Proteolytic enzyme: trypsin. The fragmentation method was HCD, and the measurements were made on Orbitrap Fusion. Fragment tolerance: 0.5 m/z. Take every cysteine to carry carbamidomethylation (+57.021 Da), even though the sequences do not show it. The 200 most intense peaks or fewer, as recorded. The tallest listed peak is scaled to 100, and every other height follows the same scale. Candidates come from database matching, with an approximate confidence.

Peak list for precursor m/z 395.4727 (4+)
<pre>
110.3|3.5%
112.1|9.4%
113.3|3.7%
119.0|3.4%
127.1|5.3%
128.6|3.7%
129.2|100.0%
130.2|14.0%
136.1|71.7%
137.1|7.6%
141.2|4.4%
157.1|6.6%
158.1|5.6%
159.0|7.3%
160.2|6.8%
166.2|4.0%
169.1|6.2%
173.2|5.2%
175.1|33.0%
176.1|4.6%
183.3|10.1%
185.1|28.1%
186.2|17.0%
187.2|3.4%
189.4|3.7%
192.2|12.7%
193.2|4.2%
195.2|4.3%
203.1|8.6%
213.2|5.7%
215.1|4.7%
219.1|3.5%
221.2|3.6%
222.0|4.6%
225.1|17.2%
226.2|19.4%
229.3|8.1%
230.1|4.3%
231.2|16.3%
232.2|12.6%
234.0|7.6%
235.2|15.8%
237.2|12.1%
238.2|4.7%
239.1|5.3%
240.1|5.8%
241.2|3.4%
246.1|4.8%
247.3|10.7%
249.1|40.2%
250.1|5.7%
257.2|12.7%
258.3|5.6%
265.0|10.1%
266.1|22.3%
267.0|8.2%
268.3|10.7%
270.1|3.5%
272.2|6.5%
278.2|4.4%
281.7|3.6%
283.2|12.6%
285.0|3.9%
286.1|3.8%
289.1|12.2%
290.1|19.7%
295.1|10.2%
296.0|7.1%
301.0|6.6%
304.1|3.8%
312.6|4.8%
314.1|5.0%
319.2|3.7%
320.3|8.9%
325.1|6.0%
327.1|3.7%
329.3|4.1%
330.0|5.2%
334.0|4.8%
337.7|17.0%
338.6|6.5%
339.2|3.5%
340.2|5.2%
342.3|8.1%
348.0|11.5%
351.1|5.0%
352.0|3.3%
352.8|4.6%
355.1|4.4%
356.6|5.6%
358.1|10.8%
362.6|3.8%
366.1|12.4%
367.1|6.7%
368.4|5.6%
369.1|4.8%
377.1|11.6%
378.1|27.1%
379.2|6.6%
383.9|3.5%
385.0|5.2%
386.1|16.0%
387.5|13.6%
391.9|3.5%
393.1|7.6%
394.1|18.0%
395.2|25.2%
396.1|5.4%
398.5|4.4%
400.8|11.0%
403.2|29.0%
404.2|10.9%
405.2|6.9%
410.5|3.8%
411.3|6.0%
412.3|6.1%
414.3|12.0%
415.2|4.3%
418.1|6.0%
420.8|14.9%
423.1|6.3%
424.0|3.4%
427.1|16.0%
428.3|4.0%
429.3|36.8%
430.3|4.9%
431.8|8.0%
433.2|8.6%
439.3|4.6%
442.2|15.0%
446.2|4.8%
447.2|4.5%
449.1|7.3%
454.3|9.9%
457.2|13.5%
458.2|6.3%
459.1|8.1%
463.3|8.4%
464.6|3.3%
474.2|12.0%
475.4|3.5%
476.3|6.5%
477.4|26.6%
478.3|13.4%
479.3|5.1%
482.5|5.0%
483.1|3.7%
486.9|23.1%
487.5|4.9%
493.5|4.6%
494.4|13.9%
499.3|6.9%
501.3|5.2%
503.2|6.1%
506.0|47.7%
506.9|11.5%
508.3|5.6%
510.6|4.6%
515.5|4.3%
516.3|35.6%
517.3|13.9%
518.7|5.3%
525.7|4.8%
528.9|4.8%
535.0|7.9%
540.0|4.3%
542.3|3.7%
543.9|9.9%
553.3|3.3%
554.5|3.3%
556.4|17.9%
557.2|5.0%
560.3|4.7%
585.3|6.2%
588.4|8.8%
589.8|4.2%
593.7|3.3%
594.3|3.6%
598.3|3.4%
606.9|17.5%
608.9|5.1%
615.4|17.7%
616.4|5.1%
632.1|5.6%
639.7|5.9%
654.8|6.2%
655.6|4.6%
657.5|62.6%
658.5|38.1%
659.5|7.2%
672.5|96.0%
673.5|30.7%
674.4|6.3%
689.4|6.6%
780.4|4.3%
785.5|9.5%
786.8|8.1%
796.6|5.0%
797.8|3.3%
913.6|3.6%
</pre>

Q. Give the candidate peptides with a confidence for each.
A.
* KHEVIDGKGVLNNR 0.99

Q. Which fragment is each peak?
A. 672.5 -> y6, 657.5 -> y12^2, 249.1 -> b2-NH3, 429.3 -> y8^2, 516.3 -> y4, 175.1 -> y1, 673.5 -> y6 13C, 403.2 -> y3, 486.9 -> y9^2, 266.1 -> b2, 615.4 -> y5, 386.1 -> y3-NH3, 494.4 -> b4, 517.3 -> y4 13C, 289.1 -> y2, 400.8 -> y7^2, 404.2 -> y3 13C, 454.3 -> b8^2, 616.4 -> y5 13C

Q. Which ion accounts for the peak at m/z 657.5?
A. m/z 657.5 = y12^2; the last 12 residues (EVIDGKGVLNNR), charge 2+.